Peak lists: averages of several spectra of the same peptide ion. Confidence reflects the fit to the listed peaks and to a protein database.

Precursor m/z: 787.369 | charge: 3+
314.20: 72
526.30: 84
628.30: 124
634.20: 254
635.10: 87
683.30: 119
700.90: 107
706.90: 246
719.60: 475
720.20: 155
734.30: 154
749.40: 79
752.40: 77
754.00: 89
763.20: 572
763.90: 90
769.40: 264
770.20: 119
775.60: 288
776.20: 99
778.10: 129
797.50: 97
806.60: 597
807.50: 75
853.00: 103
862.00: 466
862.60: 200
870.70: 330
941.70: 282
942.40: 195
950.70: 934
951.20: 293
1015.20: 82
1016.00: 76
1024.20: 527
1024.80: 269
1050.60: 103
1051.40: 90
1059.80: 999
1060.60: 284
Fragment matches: 526.30 (y4), 769.40 (y6), 719.60 (y13(2+)), 763.20 (y14(2+)), 806.60 (y15(2+)), 870.70 (y16(2+)), 950.70 (y17(2+)), 634.20 (y17(3+)), 1024.20 (y18(2+)), 683.30 (y18(3+)), 1059.80 (y19(2+)), 706.90 (y19(3+)), 314.20 (b3), 749.40 (b6), 752.40 (y6-17), 754.00 (y14-18(2+)), 797.50 (y15-18(2+)), 1015.20 (y18-18(2+)), 1050.60 (y19-18(2+))
First choice: IEAFC(cam)QSSPASAQDVQDLHTR
How sure: 0.99
Formula: C98H154N30O36S | Taxon: Schizosaccharomyces pombe | Order not shown by the fragments: I1-E2, P9-V15, Q16-D17, L18-R21

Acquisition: The sample was sourced from Schizosaccharomyces pombe. The peptide ions were fragmented by CID. Low-resolution MS/MS; allow 0.5 m/z on fragment masses.